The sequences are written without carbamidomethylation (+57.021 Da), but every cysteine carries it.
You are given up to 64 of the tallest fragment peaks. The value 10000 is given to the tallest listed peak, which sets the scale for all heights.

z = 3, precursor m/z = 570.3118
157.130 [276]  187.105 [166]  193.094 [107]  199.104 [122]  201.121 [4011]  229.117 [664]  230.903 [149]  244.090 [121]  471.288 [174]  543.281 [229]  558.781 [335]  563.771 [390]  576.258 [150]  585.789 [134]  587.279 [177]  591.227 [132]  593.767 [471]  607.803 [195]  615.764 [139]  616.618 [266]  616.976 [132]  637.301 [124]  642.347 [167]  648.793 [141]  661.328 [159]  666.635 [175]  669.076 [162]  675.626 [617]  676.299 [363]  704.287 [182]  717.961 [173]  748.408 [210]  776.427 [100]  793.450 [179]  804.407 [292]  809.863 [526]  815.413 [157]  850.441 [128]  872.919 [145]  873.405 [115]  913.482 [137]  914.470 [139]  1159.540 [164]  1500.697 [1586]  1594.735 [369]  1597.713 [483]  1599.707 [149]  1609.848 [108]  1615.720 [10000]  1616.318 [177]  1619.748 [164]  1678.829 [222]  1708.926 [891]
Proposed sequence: VSPESLDILFHPQVK, probability 60% or anything else, probability 40%
Measured neutral mass: 1707.914 Da
Ions assigned: y(4) 471.29; y(14) 1609.85; b(2) +VS 187.11; p 1708.93

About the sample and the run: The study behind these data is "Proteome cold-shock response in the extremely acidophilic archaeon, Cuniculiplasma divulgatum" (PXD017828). Sample origin: Cuniculiplasma divulgatum. Conditions of this sample: strain: S5 (JCM 30642T); material: cells; medium: modified DSMZ medium 88. The digestion used trypsin.